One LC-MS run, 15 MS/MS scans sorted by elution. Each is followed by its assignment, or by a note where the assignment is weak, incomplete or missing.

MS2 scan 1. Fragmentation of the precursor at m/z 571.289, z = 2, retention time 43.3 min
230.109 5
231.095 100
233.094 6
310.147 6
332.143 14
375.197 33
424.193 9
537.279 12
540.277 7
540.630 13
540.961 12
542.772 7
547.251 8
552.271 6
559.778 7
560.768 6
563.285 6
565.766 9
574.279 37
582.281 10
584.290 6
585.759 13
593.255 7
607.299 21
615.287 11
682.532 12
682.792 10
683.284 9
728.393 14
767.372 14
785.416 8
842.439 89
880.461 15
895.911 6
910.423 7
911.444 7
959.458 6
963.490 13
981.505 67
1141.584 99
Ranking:
#1 DAIGGPEVVER 90%
Calculated monoisotopic mass: 1140.5775 Da
Peaks accounted for:
230.109 5 ?
231.095 100 ?
233.094 6 ?
310.147 6 ?
332.143 14 ?
375.197 33 ?
424.193 9 ?
537.279 12 ?
540.277 7 ?
540.630 13 ?
540.961 12 ?
542.772 7 ?
547.251 8 ?
552.271 6 ?
559.778 7 ?
560.768 6 ?
563.285 6 ?
565.766 9 ?
574.279 37 ?
582.281 10 ?
584.290 6 ?
585.759 13 ?
593.255 7 ?
607.299 21 ?
615.287 11 ?
682.532 12 ?
682.792 10 ?
683.284 9 ?
728.393 14 y6
767.372 14 ?
785.416 8 y7
842.439 89 y8
880.461 15 ?
895.911 6 ?
910.423 7 ?
911.444 7 ?
959.458 6 ?
963.490 13 ?
981.505 67 ?
1141.584 99 parent

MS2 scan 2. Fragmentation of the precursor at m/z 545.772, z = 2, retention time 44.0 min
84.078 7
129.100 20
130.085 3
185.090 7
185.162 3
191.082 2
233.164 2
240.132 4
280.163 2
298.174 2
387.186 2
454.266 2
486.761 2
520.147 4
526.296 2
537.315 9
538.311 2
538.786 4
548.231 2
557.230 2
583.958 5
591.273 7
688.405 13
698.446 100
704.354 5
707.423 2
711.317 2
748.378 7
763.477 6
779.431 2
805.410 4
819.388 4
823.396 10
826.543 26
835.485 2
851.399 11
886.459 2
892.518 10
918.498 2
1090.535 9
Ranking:
#1 TGLDIGEETR 90%
Calculated monoisotopic mass: 1089.5302 Da
Peaks accounted for:
84.078 7 ?
129.100 20 ?
130.085 3 ?
185.090 7 ?
185.162 3 ?
191.082 2 ?
233.164 2 ?
240.132 4 ?
280.163 2 ?
298.174 2 ?
387.186 2 b4
454.266 2 ?
486.761 2 ?
520.147 4 ?
526.296 2 ?
537.315 9 ?
538.311 2 ?
538.786 4 ?
548.231 2 ?
557.230 2 ?
583.958 5 ?
591.273 7 y5
688.405 13 ?
698.446 100 ?
704.354 5 y6
707.423 2 ?
711.317 2 ?
748.378 7 ?
763.477 6 ?
779.431 2 ?
805.410 4 ?
819.388 4 y7
823.396 10 ?
826.543 26 ?
835.485 2 ?
851.399 11 ?
886.459 2 ?
892.518 10 ?
918.498 2 ?
1090.535 9 parent

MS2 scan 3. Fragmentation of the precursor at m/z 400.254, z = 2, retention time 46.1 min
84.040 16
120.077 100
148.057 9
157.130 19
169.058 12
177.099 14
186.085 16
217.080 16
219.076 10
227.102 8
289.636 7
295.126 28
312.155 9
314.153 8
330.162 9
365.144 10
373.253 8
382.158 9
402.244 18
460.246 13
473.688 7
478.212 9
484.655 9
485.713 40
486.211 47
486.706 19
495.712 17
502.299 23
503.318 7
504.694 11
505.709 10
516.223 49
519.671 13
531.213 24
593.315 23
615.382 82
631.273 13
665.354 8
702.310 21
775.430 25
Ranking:
#1 AIIEVVR 90%
Calculated monoisotopic mass: 798.4963 Da
Peaks accounted for:
84.040 16 ?
120.077 100 ?
148.057 9 ?
157.130 19 ?
169.058 12 ?
177.099 14 ?
186.085 16 ?
217.080 16 ?
219.076 10 ?
227.102 8 ?
289.636 7 ?
295.126 28 ?
312.155 9 ?
314.153 8 ?
330.162 9 ?
365.144 10 ?
373.253 8 y3
382.158 9 ?
402.244 18 ?
460.246 13 ?
473.688 7 ?
478.212 9 ?
484.655 9 ?
485.713 40 ?
486.211 47 ?
486.706 19 ?
495.712 17 ?
502.299 23 y4
503.318 7 ?
504.694 11 ?
505.709 10 ?
516.223 49 ?
519.671 13 ?
531.213 24 ?
593.315 23 ?
615.382 82 y5
631.273 13 ?
665.354 8 ?
702.310 21 ?
775.430 25 ?

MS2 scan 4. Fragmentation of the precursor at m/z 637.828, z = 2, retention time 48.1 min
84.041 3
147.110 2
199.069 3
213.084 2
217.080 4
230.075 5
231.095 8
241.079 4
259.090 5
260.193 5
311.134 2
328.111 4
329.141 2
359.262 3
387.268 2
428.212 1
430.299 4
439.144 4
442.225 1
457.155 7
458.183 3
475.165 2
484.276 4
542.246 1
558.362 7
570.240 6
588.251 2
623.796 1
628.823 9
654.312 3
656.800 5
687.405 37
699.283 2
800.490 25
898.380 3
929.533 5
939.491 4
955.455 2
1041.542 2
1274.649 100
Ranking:
#1 EESEIEQAVIK 99%
Calculated monoisotopic mass: 1273.6402 Da
Peaks accounted for:
84.041 3 ?
147.110 2 y1
199.069 3 int. ES-H2O
213.084 2 ?
217.080 4 int. ES
230.075 5 ?
231.095 8 a2
241.079 4 b2-H2O
259.090 5 b2
260.193 5 y2
311.134 2 int. EQA-H2O
328.111 4 b3-H2O
329.141 2 int. EQA
359.262 3 y3
387.268 2 ?
428.212 1 int. EQAV
430.299 4 y4
439.144 4 ?
442.225 1 int. IEQA
457.155 7 b4-H2O
458.183 3 ?
475.165 2 b4
484.276 4 ?
542.246 1 ?
558.362 7 y5
570.240 6 b5-H2O
588.251 2 b5
623.796 1 ?
628.823 9 parent-H2O++
654.312 3 ?
656.800 5 ?
687.405 37 y6
699.283 2 b6-H2O
800.490 25 y7
898.380 3 b8-H2O
929.533 5 y8
939.491 4 ?
955.455 2 ?
1041.542 2 ?
1274.649 100 parent

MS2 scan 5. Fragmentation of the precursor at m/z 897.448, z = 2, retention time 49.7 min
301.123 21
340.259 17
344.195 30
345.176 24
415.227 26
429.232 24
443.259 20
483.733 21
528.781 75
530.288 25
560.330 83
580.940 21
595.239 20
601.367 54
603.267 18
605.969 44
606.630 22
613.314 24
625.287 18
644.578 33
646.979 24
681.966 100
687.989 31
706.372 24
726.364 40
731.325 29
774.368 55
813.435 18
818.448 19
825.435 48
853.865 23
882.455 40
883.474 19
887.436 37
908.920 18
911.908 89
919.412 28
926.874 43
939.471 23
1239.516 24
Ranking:
#1 DKNTVYSVIEDSPAQK 90%
Calculated monoisotopic mass: 1792.8843 Da
Peaks accounted for:
301.123 21 ?
340.259 17 ?
344.195 30 ?
345.176 24 ?
415.227 26 ?
429.232 24 ?
443.259 20 y4
483.733 21 ?
528.781 75 ?
530.288 25 y5
560.330 83 ?
580.940 21 ?
595.239 20 ?
601.367 54 ?
603.267 18 ?
605.969 44 ?
606.630 22 ?
613.314 24 ?
625.287 18 ?
644.578 33 ?
646.979 24 ?
681.966 100 ?
687.989 31 ?
706.372 24 ?
726.364 40 ?
731.325 29 ?
774.368 55 y7
813.435 18 ?
818.448 19 ?
825.435 48 ?
853.865 23 ?
882.455 40 ?
883.474 19 ?
887.436 37 y8
908.920 18 ?
911.908 89 ?
919.412 28 ?
926.874 43 ?
939.471 23 ?
1239.516 24 ?

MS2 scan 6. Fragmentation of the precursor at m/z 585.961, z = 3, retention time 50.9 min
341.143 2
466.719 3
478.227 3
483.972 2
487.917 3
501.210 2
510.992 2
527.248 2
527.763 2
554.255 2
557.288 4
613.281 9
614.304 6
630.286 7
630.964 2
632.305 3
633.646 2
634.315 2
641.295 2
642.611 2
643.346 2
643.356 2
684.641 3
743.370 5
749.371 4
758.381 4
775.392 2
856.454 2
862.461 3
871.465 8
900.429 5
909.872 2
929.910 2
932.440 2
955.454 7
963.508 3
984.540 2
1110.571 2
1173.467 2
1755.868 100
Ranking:
#1 SPENVNMLLDQRPDK 90%
Calculated monoisotopic mass: 1754.8621 Da
Peaks accounted for:
341.143 2 ?
466.719 3 ?
478.227 3 ?
483.972 2 ?
487.917 3 ?
501.210 2 ?
510.992 2 ?
527.248 2 b5
527.763 2 ?
554.255 2 ?
557.288 4 ?
613.281 9 ?
614.304 6 ?
630.286 7 ?
630.964 2 ?
632.305 3 ?
633.646 2 ?
634.315 2 ?
641.295 2 b6
642.611 2 ?
643.346 2 ?
643.356 2 y5
684.641 3 ?
743.370 5 ?
749.371 4 ?
758.381 4 y6
775.392 2 ?
856.454 2 ?
862.461 3 ?
871.465 8 y7
900.429 5 ?
909.872 2 ?
929.910 2 ?
932.440 2 ?
955.454 7 ?
963.508 3 ?
984.540 2 y8
1110.571 2 ?
1173.467 2 ?
1755.868 100 parent

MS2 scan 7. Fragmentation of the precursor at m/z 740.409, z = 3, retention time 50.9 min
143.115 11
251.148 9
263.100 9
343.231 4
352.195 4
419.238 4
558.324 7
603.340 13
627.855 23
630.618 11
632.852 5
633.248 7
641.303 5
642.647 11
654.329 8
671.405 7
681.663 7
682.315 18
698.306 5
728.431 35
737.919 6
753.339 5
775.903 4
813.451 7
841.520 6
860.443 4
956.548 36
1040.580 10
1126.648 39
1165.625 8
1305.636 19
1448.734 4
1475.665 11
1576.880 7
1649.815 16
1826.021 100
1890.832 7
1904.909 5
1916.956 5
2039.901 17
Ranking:
#1 KINNNIHSLNADNIIVTPTK 60%
Peaks accounted for:
143.115 11 ?
251.148 9 ?
263.100 9 ?
343.231 4 ?
352.195 4 ?
419.238 4 ?
558.324 7 ?
603.340 13 ?
627.855 23 ?
630.618 11 ?
632.852 5 ?
633.248 7 ?
641.303 5 ?
642.647 11 ?
654.329 8 ?
671.405 7 ?
681.663 7 ?
682.315 18 ?
698.306 5 ?
728.431 35 ?
737.919 6 ?
753.339 5 ?
775.903 4 ?
813.451 7 ?
841.520 6 ?
860.443 4 ?
956.548 36 ?
1040.580 10 ?
1126.648 39 ?
1165.625 8 ?
1305.636 19 ?
1448.734 4 b13
1475.665 11 ?
1576.880 7 ?
1649.815 16 ?
1826.021 100 ?
1890.832 7 ?
1904.909 5 ?
1916.956 5 ?
2039.901 17 ?

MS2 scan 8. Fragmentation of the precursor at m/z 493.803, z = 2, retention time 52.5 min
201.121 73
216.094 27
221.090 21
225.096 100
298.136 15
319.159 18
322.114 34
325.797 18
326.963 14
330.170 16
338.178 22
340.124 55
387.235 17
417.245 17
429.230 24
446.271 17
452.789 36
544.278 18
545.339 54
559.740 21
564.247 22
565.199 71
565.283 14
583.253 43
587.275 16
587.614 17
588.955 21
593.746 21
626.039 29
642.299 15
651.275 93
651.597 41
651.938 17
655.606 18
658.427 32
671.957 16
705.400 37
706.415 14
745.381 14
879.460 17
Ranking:
#1 TNILVASIR 90%
Calculated monoisotopic mass: 985.5920 Da
Peaks accounted for:
201.121 73 ?
216.094 27 b2
221.090 21 ?
225.096 100 ?
298.136 15 ?
319.159 18 ?
322.114 34 ?
325.797 18 ?
326.963 14 ?
330.170 16 ?
338.178 22 ?
340.124 55 ?
387.235 17 ?
417.245 17 ?
429.230 24 ?
446.271 17 y4
452.789 36 ?
544.278 18 ?
545.339 54 y5
559.740 21 ?
564.247 22 ?
565.199 71 ?
565.283 14 ?
583.253 43 ?
587.275 16 ?
587.614 17 ?
588.955 21 ?
593.746 21 ?
626.039 29 ?
642.299 15 ?
651.275 93 ?
651.597 41 ?
651.938 17 ?
655.606 18 ?
658.427 32 y6
671.957 16 ?
705.400 37 ?
706.415 14 ?
745.381 14 ?
879.460 17 ?

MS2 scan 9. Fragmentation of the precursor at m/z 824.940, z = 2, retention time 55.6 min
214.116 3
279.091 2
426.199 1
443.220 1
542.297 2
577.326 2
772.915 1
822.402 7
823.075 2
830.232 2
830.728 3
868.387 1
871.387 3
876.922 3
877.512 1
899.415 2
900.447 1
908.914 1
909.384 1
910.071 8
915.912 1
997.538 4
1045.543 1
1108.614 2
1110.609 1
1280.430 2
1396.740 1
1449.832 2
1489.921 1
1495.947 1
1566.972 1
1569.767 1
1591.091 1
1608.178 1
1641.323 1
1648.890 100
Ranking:
#1 VGATNVTEGVTVVQFK 60%
Peaks accounted for:
214.116 3 ?
279.091 2 ?
426.199 1 b5-NH3
443.220 1 b5
542.297 2 b6
577.326 2 ?
772.915 1 ?
822.402 7 ?
823.075 2 ?
830.232 2 ?
830.728 3 ?
868.387 1 ?
871.387 3 ?
876.922 3 ?
877.512 1 y8
899.415 2 ?
900.447 1 ?
908.914 1 ?
909.384 1 ?
910.071 8 ?
915.912 1 ?
997.538 4 ?
1045.543 1 ?
1108.614 2 ?
1110.609 1 ?
1280.430 2 ?
1396.740 1 ?
1449.832 2 ?
1489.921 1 ?
1495.947 1 ?
1566.972 1 ?
1569.767 1 ?
1591.091 1 ?
1608.178 1 ?
1641.323 1 ?
1648.890 100 parent

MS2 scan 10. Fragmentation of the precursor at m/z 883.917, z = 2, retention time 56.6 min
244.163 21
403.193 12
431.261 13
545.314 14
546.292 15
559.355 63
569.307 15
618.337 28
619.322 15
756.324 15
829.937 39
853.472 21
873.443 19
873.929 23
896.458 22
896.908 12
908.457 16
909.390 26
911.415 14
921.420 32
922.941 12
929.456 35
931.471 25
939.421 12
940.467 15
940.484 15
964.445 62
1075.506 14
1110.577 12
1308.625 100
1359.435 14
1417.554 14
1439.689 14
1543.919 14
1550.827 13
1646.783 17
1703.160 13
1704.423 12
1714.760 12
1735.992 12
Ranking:
#1 GGYSEYVALDSTYVSR 60%
Peaks accounted for:
244.163 21 ?
403.193 12 ?
431.261 13 ?
545.314 14 ?
546.292 15 ?
559.355 63 ?
569.307 15 ?
618.337 28 ?
619.322 15 ?
756.324 15 b7
829.937 39 ?
853.472 21 ?
873.443 19 ?
873.929 23 ?
896.458 22 ?
896.908 12 ?
908.457 16 ?
909.390 26 ?
911.415 14 ?
921.420 32 ?
922.941 12 ?
929.456 35 ?
931.471 25 ?
939.421 12 ?
940.467 15 y8
940.484 15 ?
964.445 62 ?
1075.506 14 ?
1110.577 12 y10
1308.625 100 ?
1359.435 14 ?
1417.554 14 ?
1439.689 14 ?
1543.919 14 ?
1550.827 13 ?
1646.783 17 ?
1703.160 13 ?
1704.423 12 ?
1714.760 12 ?
1735.992 12 ?

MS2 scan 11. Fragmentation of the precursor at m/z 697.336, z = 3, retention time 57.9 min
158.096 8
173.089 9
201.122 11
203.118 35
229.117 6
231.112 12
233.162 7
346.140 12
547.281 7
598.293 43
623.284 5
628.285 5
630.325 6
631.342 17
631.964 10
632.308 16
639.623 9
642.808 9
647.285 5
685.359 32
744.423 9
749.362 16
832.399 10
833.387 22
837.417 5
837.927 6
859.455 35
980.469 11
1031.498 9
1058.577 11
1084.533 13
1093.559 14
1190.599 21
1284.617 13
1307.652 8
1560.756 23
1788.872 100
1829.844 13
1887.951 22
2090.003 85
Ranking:
#1 FINDDINNISIHQDEFR 60%
#2 NGNQPSSSNKDTDIVRDNK as its M+1 isotope 5%
Peaks accounted for under the best match:
158.096 8 y1-NH3
173.089 9 ?
201.122 11 ?
203.118 35 ?
229.117 6 ?
231.112 12 ?
233.162 7 a2
346.140 12 ?
547.281 7 ?
598.293 43 ?
623.284 5 ?
628.285 5 ?
630.325 6 ?
631.342 17 ?
631.964 10 ?
632.308 16 ?
639.623 9 ?
642.808 9 ?
647.285 5 ?
685.359 32 ?
744.423 9 ?
749.362 16 ?
832.399 10 b7
833.387 22 ?
837.417 5 ?
837.927 6 ?
859.455 35 ?
980.469 11 ?
1031.498 9 y8
1058.577 11 ?
1084.533 13 ?
1093.559 14 ?
1190.599 21 ?
1284.617 13 ?
1307.652 8 ?
1560.756 23 ?
1788.872 100 ?
1829.844 13 y15
1887.951 22 ?
2090.003 85 parent

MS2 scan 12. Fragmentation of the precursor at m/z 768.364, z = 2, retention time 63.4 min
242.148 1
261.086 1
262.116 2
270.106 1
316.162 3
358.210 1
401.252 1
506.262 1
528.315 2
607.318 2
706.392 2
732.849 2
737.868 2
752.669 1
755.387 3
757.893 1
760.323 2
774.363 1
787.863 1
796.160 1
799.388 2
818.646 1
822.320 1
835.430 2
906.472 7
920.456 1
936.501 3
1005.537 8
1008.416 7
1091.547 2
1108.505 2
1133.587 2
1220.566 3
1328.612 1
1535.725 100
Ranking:
#1 APFIVWNDADMEK 90%
Calculated monoisotopic mass: 1534.7126 Da
Peaks accounted for:
242.148 1 ?
261.086 1 ?
262.116 2 ?
270.106 1 ?
316.162 3 b3
358.210 1 ?
401.252 1 ?
506.262 1 ?
528.315 2 b5
607.318 2 ?
706.392 2 ?
732.849 2 y12++
737.868 2 ?
752.669 1 ?
755.387 3 ?
757.893 1 ?
760.323 2 ?
774.363 1 ?
787.863 1 ?
796.160 1 ?
799.388 2 ?
818.646 1 ?
822.320 1 y7
835.430 2 ?
906.472 7 ?
920.456 1 ?
936.501 3 ?
1005.537 8 ?
1008.416 7 y8
1091.547 2 ?
1108.505 2 ?
1133.587 2 ?
1220.566 3 y10
1328.612 1 ?
1535.725 100 parent

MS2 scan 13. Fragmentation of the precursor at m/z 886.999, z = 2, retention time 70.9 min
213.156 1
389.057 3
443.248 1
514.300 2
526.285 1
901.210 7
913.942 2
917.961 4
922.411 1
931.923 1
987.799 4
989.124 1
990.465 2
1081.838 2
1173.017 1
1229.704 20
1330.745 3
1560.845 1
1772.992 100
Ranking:
#1 IVTETPITTDLLSEIK 60%
Peaks accounted for:
213.156 1 b2
389.057 3 ?
443.248 1 b4
514.300 2 ?
526.285 1 b5-H2O
901.210 7 ?
913.942 2 ?
917.961 4 ?
922.411 1 ?
931.923 1 ?
987.799 4 ?
989.124 1 ?
990.465 2 ?
1081.838 2 ?
1173.017 1 ?
1229.704 20 y11
1330.745 3 y12
1560.845 1 y14
1772.992 100 parent

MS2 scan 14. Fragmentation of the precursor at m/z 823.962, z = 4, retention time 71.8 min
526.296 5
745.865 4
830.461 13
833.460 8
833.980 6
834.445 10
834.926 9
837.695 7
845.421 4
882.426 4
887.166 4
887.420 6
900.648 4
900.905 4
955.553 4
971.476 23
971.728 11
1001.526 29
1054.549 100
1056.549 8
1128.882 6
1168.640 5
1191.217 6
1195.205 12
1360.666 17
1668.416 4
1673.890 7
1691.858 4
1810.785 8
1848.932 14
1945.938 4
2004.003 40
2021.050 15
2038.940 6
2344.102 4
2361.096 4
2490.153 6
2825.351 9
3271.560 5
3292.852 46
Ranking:
#1 IIGIDLGTSNSAAAVVISGKPTIIPSAEGISVGGK 60%
Peaks accounted for:
526.296 5 ?
745.865 4 ?
830.461 13 ?
833.460 8 ?
833.980 6 ?
834.445 10 ?
834.926 9 ?
837.695 7 ?
845.421 4 ?
882.426 4 ?
887.166 4 ?
887.420 6 ?
900.648 4 ?
900.905 4 ?
955.553 4 y20++
971.476 23 ?
971.728 11 ?
1001.526 29 y11
1054.549 100 b11-NH3
1056.549 8 ?
1128.882 6 ?
1168.640 5 ?
1191.217 6 ?
1195.205 12 b25++
1360.666 17 ?
1668.416 4 ?
1673.890 7 ?
1691.858 4 ?
1810.785 8 ?
1848.932 14 ?
1945.938 4 ?
2004.003 40 ?
2021.050 15 ?
2038.940 6 ?
2344.102 4 ?
2361.096 4 ?
2490.153 6 ?
2825.351 9 ?
3271.560 5 ?
3292.852 46 parent

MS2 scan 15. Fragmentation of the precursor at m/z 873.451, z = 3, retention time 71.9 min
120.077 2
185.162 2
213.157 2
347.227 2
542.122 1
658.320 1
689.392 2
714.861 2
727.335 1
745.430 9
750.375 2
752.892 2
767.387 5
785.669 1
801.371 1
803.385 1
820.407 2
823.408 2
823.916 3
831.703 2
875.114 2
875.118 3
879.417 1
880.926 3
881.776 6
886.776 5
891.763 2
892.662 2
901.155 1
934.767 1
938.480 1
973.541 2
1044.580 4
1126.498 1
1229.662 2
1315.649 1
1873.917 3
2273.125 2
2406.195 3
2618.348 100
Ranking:
#1 IVLDLSKDEDNFGQADLPMAVLSK 90%
Calculated monoisotopic mass: 2617.3309 Da
Peaks accounted for:
120.077 2 ?
185.162 2 a2
213.157 2 b2
347.227 2 y3
542.122 1 ?
658.320 1 ?
689.392 2 ?
714.861 2 b13-H2O++
727.335 1 ?
745.430 9 y7
750.375 2 ?
752.892 2 ?
767.387 5 ?
785.669 1 ?
801.371 1 ?
803.385 1 ?
820.407 2 ?
823.408 2 b15++
823.916 3 b15++ isotope
831.703 2 ?
875.114 2 ?
875.118 3 ?
879.417 1 ?
880.926 3 b16++
881.776 6 ?
886.776 5 ?
891.763 2 ?
892.662 2 ?
901.155 1 ?
934.767 1 ?
938.480 1 ?
973.541 2 y9
1044.580 4 y10
1126.498 1 ?
1229.662 2 y12
1315.649 1 ?
1873.917 3 b17
2273.125 2 ?
2406.195 3 y22
2618.348 100 parent

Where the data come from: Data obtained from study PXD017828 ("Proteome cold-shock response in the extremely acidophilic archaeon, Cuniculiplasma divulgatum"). Biological source: Cuniculiplasma divulgatum. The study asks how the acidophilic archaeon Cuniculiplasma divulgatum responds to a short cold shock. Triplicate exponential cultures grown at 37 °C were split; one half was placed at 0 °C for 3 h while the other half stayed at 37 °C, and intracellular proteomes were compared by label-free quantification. Cells bead-beaten in ammonium bicarbonate with protease inhibitors; RapiGest denaturation, DTT/iodoacetamide, overnight trypsin digestion; glycophosphorylase B standard spiked; nanoACQUITY UPLC with SYNAPT G2-Si label-free quantification. The protease used was trypsin.